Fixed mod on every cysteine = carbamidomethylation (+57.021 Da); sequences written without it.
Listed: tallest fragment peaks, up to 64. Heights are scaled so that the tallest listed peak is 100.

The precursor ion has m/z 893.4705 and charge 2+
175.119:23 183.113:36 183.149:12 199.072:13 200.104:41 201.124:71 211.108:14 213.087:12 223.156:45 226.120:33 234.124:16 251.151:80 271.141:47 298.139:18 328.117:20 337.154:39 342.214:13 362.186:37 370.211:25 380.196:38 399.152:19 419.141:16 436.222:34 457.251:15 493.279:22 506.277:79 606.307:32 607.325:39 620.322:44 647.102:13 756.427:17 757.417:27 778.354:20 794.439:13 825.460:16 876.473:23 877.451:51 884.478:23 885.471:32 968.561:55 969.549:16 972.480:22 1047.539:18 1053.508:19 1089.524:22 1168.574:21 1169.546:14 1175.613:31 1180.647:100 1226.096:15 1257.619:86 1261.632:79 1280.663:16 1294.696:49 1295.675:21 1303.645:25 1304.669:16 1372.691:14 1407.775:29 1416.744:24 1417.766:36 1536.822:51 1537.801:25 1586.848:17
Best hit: AQAVLQQYQHLPSFR
Estimated confidence: high
Could also be: n/a
Mods: none
Elemental formula: C81H124N24O22
Precursor mass error: -3.2 ppm
Bond coverage: 10 of 14
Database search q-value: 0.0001
Protein: Vacuolar protein sorting-associated protein 51 homolog (VPS51, Q9UID3)
Organism: Homo sapiens
Precursor neutral mass: 1784.926 Da
Ions assigned:
175.119 23 y_1
183.113 36 unknown
183.149 12 unknown
199.072 13 unknown
200.104 41 b_2
201.124 71 unknown
211.108 14 unknown
213.087 12 unknown
223.156 45 unknown
226.120 33 unknown
234.124 16 unknown
251.151 80 unknown
271.141 47 b_3
298.139 18 unknown
328.117 20 unknown
337.154 39 unknown
342.214 13 a_4
362.186 37 unknown
370.211 25 b_4
380.196 38 unknown
399.152 19 unknown
419.141 16 unknown
436.222 34 unknown
457.251 15 unknown
493.279 22 unknown
506.277 79 y_4
606.307 32 unknown
607.325 39 unknown
620.322 44 unknown
647.102 13 unknown
756.427 17 y_6
757.417 27 unknown
778.354 20 unknown
794.439 13 unknown
825.460 16 unknown
876.473 23 unknown
877.451 51 unknown
884.478 23 y_7
885.471 32 unknown
968.561 55 unknown
969.549 16 unknown
972.480 22 unknown
1047.539 18 y_8
1053.508 19 unknown
1089.524 22 unknown
1168.574 21 unknown
1169.546 14 unknown
1175.613 31 y_9
1180.647 100 unknown
1226.096 15 unknown
1257.619 86 unknown
1261.632 79 unknown
1280.663 16 b_11
1294.696 49 unknown
1295.675 21 unknown
1303.645 25 y_10
1304.669 16 unknown
1372.691 14 unknown
1407.775 29 unknown
1416.744 24 y_11
1417.766 36 unknown
1536.822 51 unknown
1537.801 25 unknown
1586.848 17 y_13

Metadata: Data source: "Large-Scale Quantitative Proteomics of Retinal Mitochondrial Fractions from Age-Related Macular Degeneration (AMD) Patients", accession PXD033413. The origin of the sample is Homo sapiens. The proteins underwent trypsin digestion. The mass spectrometer was Orbitrap Fusion Lumos.